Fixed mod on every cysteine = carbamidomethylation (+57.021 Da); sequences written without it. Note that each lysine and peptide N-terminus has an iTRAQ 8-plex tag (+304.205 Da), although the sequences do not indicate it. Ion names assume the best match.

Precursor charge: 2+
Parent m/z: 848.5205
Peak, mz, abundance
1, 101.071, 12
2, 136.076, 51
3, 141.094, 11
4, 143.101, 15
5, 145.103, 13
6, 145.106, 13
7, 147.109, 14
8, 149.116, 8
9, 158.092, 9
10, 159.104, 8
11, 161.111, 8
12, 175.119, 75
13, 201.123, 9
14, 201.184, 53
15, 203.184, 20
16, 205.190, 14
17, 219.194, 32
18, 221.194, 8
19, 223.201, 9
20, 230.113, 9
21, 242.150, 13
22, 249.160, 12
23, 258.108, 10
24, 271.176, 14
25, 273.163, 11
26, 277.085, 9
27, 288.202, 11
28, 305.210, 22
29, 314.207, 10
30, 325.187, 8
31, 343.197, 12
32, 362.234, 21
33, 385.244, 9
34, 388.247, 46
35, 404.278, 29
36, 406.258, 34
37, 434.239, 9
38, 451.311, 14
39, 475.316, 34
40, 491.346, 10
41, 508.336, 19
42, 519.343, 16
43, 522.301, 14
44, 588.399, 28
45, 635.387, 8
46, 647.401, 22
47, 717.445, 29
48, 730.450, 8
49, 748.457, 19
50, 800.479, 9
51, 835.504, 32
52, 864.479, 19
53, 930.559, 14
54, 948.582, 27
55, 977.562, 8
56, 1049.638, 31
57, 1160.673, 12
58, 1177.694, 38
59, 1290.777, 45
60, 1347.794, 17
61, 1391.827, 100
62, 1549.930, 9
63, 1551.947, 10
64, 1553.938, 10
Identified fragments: y1 +R 175.119, y2 +L 288.202, y4 +AY 522.301, y5 +L 635.387, y7 +SL 835.504, y9 +TI 1049.638, y10 +Q 1177.694, y11 +L 1290.777, b1 +T 406.258, b2 +L 519.343, b3 +Q 647.401, b4 +T 748.457, y1-NH3 158.092, y2-NH3 271.176, y3-NH3 434.239, y10-NH3 1160.673, b4-H2O 730.450, b6-H2O 930.559, b10-NH3 1391.827, a2 491.346, internal-IS 201.123, internal-QT 230.113, internal-LQ 242.150, internal-ISL 314.207, internal-LQT-H2O 325.187, internal-LQT 343.197, internal-SLLA 385.244, imm. Q 101.071, imm. Y 136.076, intact tag 305.210
ID: TLQTISLLAYLR
Confidence: 99%
Next best: n/a
Elemental formula: C71[13C]7H134N19[15N]O21
Calculated mass: 1695.0238 Da
Cleavages seen: 9 of 11
From protein: Helicase ATP-binding domain-containing protein (PTTT1_LOCUS24063, A0A8J9S7E2)
Organism: Phaeodactylum tricornutum
Measured neutral mass: 1695.026 Da

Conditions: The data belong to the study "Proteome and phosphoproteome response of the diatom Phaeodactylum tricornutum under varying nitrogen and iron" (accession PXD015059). This one is from Phaeodactylum tricornutum. Sample details: material: cells. The enzyme used for digestion was trypsin. These spectra were measured on LTQ Orbitrap Velos.